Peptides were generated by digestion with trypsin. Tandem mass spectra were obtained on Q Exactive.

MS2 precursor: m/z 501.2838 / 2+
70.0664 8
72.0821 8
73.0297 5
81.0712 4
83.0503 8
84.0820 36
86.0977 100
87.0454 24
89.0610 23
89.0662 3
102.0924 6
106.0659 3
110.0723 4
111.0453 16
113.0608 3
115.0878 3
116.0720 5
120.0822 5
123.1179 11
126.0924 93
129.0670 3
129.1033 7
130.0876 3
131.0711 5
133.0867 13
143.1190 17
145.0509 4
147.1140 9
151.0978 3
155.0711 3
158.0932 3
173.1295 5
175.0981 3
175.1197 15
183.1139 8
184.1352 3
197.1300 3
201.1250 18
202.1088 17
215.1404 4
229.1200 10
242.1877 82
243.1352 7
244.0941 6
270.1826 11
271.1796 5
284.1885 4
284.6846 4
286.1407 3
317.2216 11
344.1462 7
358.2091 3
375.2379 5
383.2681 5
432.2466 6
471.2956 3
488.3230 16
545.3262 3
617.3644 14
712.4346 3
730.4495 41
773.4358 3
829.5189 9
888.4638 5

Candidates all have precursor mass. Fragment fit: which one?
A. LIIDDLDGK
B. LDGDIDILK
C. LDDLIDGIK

C (LDDLIDGIK). Matches (b and y ions) = 3 for A, 5 for B and 8 for C.

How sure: 99%
Labelled peaks: 84.08 (K-NH3 immonium), 86.10 (L/I immonium), 129.10 (y1-H2O), 130.09 (y1-NH3), 147.11 (y1), 201.13 (a2), 229.12 (b2), 242.19 (y2-H2O), 286.14 (int(IDG)), 317.22 (y3), 344.15 (b3), 432.25 (y4), 545.33 (y5), 773.44 (y7), 888.46 (y8)